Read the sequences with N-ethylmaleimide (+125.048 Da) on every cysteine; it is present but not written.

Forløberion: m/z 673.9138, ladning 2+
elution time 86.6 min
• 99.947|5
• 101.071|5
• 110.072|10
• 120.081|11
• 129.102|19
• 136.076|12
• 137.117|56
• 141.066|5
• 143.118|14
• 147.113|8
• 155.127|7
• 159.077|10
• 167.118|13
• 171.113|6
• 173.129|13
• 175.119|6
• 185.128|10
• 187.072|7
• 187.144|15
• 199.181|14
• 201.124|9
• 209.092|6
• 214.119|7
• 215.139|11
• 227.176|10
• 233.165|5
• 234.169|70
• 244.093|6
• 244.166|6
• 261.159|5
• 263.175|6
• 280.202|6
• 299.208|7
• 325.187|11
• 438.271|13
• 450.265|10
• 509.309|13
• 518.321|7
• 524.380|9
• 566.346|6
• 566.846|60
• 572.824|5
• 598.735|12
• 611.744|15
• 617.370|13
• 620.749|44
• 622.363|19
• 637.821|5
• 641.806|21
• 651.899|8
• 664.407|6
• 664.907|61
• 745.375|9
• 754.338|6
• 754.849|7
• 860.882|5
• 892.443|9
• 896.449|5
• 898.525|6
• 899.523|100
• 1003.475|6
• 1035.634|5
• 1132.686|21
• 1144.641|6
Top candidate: LTPK(+8)PYDIILR(+10)
How sure: very high
Molecular formula: C51[13C]12H105N9[15N]6O16
Monoisotopic mass: 1345.8088 Da
Cleavages seen: 6 of 10
Ion assignments: immonium Y at 136.08, y1-18 at 167.12, y1 at 185.13, a2 at 187.14, b2 at 215.14, y2-18 at 280.20, y7(2+) at 450.27, y8(2+) at 518.32, y4 at 524.38, y9(2+) at 566.85, y10(2+) at 617.37, precursor-18(2+) at 664.91, y7 at 899.52, y8 at 1035.63, y9 at 1132.69

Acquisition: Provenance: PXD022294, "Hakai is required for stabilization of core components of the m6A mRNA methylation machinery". Origin (species): Drosophila melanogaster. The sample: strain: S2R+; material: cells; silac mix: Hakai knockdown (heavy) vs lacZ control knockdown (light), forward. Enzyme used for proteolysis: trypsin. Recorded with HCD fragmentation (instrument: Q Exactive Plus).